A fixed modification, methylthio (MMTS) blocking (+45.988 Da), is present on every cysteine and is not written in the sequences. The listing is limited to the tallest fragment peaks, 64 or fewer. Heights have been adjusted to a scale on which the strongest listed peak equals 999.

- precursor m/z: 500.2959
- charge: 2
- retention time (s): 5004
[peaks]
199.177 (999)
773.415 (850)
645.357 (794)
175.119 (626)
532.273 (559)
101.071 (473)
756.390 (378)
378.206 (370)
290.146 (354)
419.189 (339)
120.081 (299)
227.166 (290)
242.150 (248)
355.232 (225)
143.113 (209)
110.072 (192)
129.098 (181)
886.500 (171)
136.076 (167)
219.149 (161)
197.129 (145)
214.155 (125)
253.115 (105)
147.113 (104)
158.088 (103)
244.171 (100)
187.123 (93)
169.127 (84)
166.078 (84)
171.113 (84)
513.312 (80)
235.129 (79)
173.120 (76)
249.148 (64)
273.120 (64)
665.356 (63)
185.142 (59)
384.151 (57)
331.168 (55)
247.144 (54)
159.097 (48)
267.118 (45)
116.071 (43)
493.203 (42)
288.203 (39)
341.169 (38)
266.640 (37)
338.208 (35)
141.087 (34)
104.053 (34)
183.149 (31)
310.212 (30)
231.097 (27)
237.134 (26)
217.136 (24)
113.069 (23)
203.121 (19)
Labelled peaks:
  175.119 y(1) +R
  290.146 y(2) +D
  419.189 y(3) +E
  532.273 y(4) +I
  266.640 y(4) 2+
  645.357 y(5) +L
  773.415 y(6) +Q
  886.500 y(7) +L
  355.232 b(3) +LLQ
  273.120 y(2)-NH3
  756.390 y(6)-NH3
  378.206 y(6)-H2O 2+
  338.208 b(3)-NH3
  214.155 internal LQ-CO
  242.150 internal LQ
  101.071 imm(Q)
Matches:
1. LLQLIEDR (0.99)
Mods: none; Elemental formula: C44H78N12O14; Error: +1.2 ppm; Share of listed intensity explained: 56%; Cleavages seen: 7 of 7; Order not fixed by the main ion series: none

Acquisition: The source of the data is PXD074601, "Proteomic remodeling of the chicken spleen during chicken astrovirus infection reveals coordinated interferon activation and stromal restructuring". Species sampled: Gallus gallus. The sample: strain: specific-pathogen-free White Leghorn; material: spleen; time: 4 days post-infection. Peptides were generated by digestion with trypsin. Note that the instrument was Q Exactive.